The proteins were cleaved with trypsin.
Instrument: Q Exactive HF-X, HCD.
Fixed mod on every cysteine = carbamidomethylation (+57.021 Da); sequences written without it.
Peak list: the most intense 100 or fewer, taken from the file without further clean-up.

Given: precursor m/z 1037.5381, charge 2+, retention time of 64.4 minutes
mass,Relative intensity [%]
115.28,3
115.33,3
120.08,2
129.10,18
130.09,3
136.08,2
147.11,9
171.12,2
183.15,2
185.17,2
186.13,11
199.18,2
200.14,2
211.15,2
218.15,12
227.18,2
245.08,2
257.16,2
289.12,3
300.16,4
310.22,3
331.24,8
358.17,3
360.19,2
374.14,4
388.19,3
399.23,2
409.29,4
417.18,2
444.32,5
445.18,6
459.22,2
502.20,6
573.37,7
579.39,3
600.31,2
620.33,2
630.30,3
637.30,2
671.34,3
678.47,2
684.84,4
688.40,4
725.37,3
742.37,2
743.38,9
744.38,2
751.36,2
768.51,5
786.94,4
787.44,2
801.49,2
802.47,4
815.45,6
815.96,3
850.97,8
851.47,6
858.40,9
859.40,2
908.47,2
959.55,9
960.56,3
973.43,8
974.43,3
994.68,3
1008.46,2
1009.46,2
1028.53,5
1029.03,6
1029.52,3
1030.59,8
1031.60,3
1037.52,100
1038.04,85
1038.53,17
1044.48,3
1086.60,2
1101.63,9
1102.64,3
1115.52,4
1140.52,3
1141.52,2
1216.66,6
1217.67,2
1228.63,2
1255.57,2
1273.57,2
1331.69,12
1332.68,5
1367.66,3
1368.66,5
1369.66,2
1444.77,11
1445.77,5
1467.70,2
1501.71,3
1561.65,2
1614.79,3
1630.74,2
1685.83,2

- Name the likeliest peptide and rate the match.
  1) (pyro)-QFDAGKLDDAAGTIDELLAK, confident

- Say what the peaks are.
  120.08 is imm(F), 129.10 is y1-18, 130.09 is y1-17, 147.11 is y1, 186.13 is internal GK, 199.18 is internal LL-28, 200.14 is y2-18, 218.15 is y2, 227.18 is internal LL, 245.08 is internal DE, 257.16 is internal AGK, 331.24 is y3, 358.17 is internal IDE, 374.14 is b3, 417.18 is a4, 444.32 is y4, 445.18 is b4, 502.20 is b5, 573.37 is y5, 630.30 is b6, 637.30 is b13^2, 684.84 is b14-18^2, 688.40 is y6, 725.37 is b7-18, 743.38 is b7, 744.38 is b7 M+1, 751.36 is b15^2, 786.94 is y15^2, 787.44 is y15^2 M+1, 801.49 is y7, 815.45 is y16^2, 850.97 is y17^2, 851.47 is y17^2 M+1, 858.40 is b8, 859.40 is b8 M+1, 959.55 is y9, 960.56 is y9 M+1, 973.43 is b9, 974.43 is b9 M+1, 1028.53 is parent-18^2, 1029.03 is parent-18^2 M+1, 1030.59 is y10, 1031.60 is y10 M+1, 1044.48 is b10, 1101.63 is y11, 1102.64 is y11 M+1, 1115.52 is b11, 1216.66 is y12, 1217.67 is y12 M+1, 1255.57 is b13-18, 1273.57 is b13, 1331.69 is y13, 1332.68 is y13 M+1, 1368.66 is b14-18, 1369.66 is b14-18 M+1, 1444.77 is y14, 1445.77 is y14 M+1, 1501.71 is b15, 1630.74 is b16

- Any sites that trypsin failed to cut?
  The chain stayed uncut after K6, which makes 1.

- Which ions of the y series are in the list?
  y1, y2, y3, y4, y5, y6, y7, y9, y10, y11, y12, y13, y14, y15, y16 and y17.

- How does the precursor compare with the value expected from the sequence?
  The calculated m/z is 1037.5206, so the error is +16.9 ppm.